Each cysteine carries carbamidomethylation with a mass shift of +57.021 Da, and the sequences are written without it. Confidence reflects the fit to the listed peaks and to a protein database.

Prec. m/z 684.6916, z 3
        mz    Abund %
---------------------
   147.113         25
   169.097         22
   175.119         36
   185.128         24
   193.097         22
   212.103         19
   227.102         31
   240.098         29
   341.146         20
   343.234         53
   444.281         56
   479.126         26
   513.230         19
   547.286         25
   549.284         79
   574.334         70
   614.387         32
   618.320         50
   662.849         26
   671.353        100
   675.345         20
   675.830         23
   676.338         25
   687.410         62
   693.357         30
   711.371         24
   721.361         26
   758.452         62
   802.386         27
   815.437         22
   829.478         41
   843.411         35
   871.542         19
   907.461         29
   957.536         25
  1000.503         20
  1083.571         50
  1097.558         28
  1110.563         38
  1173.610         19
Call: GGPESVALPASEQSQAVTPVK, almost certain
Precursor error: -0.3 ppm | Matched intensity: 33% | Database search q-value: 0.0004
Peak assignments: y1+ (147.113); b3+ (212.103); b4+ (341.146); y3+ (343.234); y4+ (444.281); internal PASEQ (513.230); y6+ (614.387); y13++ (671.353); b8-H2O+ (693.357); b8+ (711.371); y8+ (829.478); y9+ (957.536); y11+ (1173.610)

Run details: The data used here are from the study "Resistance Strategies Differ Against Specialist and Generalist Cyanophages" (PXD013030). Sample conditions: organism: Synechococcus; treatment: cyanophage infection. The digestion used trypsin. Spectra were acquired by HCD fragmentation; the instrument was Q Exactive.